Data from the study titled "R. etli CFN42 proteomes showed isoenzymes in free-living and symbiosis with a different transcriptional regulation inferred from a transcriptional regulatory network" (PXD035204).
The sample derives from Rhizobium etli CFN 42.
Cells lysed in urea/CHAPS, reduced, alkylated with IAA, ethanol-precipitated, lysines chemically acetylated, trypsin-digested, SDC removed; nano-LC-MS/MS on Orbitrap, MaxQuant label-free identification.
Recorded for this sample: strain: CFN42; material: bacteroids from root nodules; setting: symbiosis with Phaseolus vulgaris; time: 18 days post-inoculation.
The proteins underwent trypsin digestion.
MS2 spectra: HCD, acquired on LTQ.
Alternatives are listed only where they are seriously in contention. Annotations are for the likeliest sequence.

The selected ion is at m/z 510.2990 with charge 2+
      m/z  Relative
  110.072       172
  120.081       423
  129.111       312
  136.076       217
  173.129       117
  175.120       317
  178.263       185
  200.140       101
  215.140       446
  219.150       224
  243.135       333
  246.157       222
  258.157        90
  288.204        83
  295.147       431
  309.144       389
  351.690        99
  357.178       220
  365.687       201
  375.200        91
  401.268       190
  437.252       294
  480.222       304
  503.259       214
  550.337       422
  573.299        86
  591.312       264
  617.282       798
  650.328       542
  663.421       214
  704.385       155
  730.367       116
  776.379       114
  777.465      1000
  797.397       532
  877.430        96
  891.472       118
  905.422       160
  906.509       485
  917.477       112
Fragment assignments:
175.120,y1 +R
437.252,y3 +YV
550.337,y4 +I
663.421,y5 +L
777.465,y6 +N
906.509,y7 +E
243.135,b2 +IE
357.178,b3 +N
215.140,a2
136.076,imm(Y)
Proposed peptides:
#1 IENLIYVR	near certain
Modifications: none | Molecular formula: C47H78N12O13 | Matched intensity: 36% | From protein: Probable aminopeptidase P protein (RHE_CH02827, Q2K6E1) | Measured neutral mass: 1018.583 Da | Order not fixed by the main ion series: Y6-V7